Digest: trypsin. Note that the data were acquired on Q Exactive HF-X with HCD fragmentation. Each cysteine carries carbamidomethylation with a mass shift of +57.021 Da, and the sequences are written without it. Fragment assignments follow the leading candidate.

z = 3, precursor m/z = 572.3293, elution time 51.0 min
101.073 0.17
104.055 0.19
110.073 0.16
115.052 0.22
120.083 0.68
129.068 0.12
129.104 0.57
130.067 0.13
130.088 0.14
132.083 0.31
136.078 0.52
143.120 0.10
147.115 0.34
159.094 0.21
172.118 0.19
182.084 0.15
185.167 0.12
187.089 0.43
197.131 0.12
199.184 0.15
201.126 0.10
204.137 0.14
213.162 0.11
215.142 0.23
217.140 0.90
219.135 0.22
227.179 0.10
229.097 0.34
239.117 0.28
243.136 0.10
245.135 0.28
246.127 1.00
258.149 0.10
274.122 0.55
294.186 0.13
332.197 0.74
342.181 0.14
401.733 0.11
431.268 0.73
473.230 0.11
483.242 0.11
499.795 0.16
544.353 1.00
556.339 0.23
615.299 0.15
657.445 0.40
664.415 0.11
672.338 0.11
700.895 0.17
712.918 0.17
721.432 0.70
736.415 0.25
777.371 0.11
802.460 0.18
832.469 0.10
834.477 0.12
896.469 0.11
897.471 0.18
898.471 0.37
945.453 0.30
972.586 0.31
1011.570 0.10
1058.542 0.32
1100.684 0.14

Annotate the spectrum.
* 147.12 = y1 +K
* 332.20 = y3 +GQ
* 431.27 = y4 +V
* 544.35 = y5 +L
* 972.59 = y9
* 1100.68 = y10 +K
* 664.42 = y12(2+) +NL
* 721.43 = y13(2+) +N
* 274.12 = b2 +SW
* 615.30 = b5 +NNL
* 945.45 = b8 +KSD
* 473.23 = b8(2+)
* 1058.54 = b9 +I
* 129.10 = y1-H2O
* 130.09 = y1-NH3
* 258.15 = y2-NH3
* 712.92 = y13-NH3(2+)
* 246.13 = a2
* 185.17 = internal LV-CO
* 199.18 = internal II-CO
* 213.16 = internal LV
* 227.18 = internal II
* 229.10 = internal NN
* 342.18 = internal NNL
* 101.07 = immonium Q
* 159.09 = immonium W

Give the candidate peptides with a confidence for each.
1. SWNNLKSDIILVGQK [99%]

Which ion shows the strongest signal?
m/z 544.353 represents y5, namely the last 5 residues (LVGQK), charge 1+.

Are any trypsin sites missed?
Yes: after K6 (1 in all).

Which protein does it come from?
Peptidoglycan hydrolase (RAK27_15350, A0AAW9KA68, Carnobacterium maltaromaticum), residues 444 to 458.

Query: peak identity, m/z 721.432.
m/z 721.432 is y13(2+): the last 13 residues (NNLKSDIILVGQK), charge 2+.